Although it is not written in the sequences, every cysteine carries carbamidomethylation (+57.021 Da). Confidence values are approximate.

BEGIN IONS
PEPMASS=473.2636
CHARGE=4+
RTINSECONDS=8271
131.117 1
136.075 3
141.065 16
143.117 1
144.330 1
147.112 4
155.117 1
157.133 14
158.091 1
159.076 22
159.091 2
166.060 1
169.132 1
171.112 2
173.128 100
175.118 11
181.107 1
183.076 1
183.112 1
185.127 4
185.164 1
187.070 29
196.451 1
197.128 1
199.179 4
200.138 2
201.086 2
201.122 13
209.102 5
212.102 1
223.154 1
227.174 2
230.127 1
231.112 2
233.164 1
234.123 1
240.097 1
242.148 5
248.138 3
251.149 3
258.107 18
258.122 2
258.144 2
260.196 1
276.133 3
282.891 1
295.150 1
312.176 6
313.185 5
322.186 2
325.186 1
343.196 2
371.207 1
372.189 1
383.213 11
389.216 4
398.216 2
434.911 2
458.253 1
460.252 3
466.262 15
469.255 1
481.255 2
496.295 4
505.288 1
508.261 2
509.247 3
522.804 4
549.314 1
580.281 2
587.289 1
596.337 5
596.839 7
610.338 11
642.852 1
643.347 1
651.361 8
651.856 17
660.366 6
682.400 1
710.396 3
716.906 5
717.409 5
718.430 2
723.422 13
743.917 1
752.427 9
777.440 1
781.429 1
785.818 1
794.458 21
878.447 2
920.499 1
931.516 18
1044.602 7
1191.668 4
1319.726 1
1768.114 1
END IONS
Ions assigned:
y1: 175.118
y2: 312.176
y3: 383.213
y4: 496.295
y5: 610.338
y6: 723.422
y7: 794.458
y8: 931.516
y8^2+: 466.262
y9: 1044.602
y9^2+: 522.804
y10: 1191.668
y10^2+: 596.337
y11: 1319.726
y11^2+: 660.366
y12^2+: 716.906
y13^2+: 752.427
b2: 201.122
b3: 258.144
y1-17: 158.091
y2-17: 295.150
y7-17^2+: 389.216
y11-17^2+: 651.856
y13-17^2+: 743.917
b2-18: 183.112
a2: 173.128
internal IG-28: 143.117
internal AI-28: 157.133
internal GE-28: 159.076
internal IG: 171.112
internal HA-28: 181.107
internal EA-18: 183.076
internal AI: 185.127
internal GE: 187.070
internal EA: 201.086
internal HA: 209.102
internal LH-28: 223.154
internal GEA-18: 240.097
internal IQ: 242.148
internal QF-28: 248.138
internal LH: 251.149
internal GEA: 258.107
internal QF: 276.133
internal AIQ: 313.185
internal LHA: 322.186
internal FLH: 398.216
internal AIQF: 460.252
internal FLHA: 469.255
y10^2+ 13C: 596.839
y12^2+ 13C: 717.409
Candidate peptides: {"SIGEAIQFLHAINIAHR": "confident, 99%"}
Molecular formula: C85H136N26O23
Theoretical neutral mass: 1889.0272 Da
Intensity explained: 82%
From protein: non-specific serine/threonine protein kinase (MAPKAPK2, A0A671UNR9)
Organism: Sparus aurata
Precursor neutral mass: 1889.025 Da

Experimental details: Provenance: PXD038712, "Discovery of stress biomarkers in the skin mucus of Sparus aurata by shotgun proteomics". Material from Sparus aurata was analysed. The sample: material: skin mucus; treatment: hypoxia. The sample was digested using trypsin. The instrument used was Q Exactive.